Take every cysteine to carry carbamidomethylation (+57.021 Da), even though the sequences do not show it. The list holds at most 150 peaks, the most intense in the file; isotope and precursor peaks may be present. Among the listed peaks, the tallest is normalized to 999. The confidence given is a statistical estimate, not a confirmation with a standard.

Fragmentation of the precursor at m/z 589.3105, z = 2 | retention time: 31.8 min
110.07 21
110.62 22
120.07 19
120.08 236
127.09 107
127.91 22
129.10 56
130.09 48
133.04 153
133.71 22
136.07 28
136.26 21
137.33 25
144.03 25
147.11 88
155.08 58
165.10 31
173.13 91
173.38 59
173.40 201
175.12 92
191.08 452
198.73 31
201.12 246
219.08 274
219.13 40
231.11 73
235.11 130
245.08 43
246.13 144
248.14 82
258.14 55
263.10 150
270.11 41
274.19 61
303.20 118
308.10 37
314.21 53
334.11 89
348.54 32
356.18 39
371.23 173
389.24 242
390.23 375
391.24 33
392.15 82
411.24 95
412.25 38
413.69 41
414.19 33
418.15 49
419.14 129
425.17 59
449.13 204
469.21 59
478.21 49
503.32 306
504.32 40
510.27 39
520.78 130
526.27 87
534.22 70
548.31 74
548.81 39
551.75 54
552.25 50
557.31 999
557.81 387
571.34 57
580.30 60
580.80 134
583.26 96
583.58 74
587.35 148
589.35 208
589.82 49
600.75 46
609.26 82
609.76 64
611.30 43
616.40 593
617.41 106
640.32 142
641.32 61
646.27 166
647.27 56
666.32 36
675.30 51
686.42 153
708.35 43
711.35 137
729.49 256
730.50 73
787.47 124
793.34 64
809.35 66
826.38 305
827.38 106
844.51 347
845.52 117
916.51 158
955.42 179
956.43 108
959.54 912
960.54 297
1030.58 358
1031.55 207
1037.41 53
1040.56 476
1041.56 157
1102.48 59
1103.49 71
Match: M[Oxidation]ADDILLSGVK [very strong, 99%]
Chemical formula: C50H88N12O18S
Calculated monoisotopic mass: 1176.6060 Da
Share of listed intensity explained: 49%
Bond coverage: 9 of 10
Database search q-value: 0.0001
Source protein: Cell division protein FtsZ (ftsZ, A0A0D8FTN2)
Protein's organism: Ferrimicrobium acidiphilum
Residues whose order the peaks leave open: G9-V10
Ion assignments: 129.10 y1-H2O+, 130.09 y1-NH3+, 147.11 y1+, 155.08 b2-CH4SO+, 191.08 a2+, 219.08 b2+, 258.14 int(LSG), 270.11 b3-CH4SO+, 303.20 y3+, 314.21 int(LLS), 334.11 b3+, 371.23 int(LLSG), 390.23 y4+, 391.24 y4+ iso1, 449.13 b4+, 503.32 y5+, 504.32 y5+ iso1, 557.31 precursor-CH4SO++, 557.81 precursor-CH4SO++ iso1, 580.30 precursor-H2O++, 580.80 precursor-NH3++, 611.30 b6-CH4SO+, 616.40 y6+, 617.41 y6+ iso1, 675.30 b6+, 729.49 y7+, 844.51 y8+, 845.52 y8+ iso1, 959.54 y9+, 960.54 y9+ iso1, 1030.58 y10+
Probable second peptide in the scan: FDETVELAVR/2 at m/z 589.81, with 175.12 y1+, 263.10 b2+, 274.19 y2+, 392.15 b3+, 587.35 y5+, 686.42 y6+, 787.47 y7+, 916.51 y8+

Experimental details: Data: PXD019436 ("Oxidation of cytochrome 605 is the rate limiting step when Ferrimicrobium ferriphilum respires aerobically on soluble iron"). The sample comes from Ferrimicrobium acidiphilum DSM 19497. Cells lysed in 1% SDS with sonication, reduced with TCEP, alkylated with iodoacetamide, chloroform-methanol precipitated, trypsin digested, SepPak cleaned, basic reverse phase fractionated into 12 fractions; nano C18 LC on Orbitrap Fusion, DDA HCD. Conditions of this sample: run type: fraction series; strain: DSM 19497; material: cells; fraction: basic reverse phase fraction 06. Proteins were digested with trypsin. Peptides were fragmented with HCD and the spectra were recorded on Orbitrap Fusion.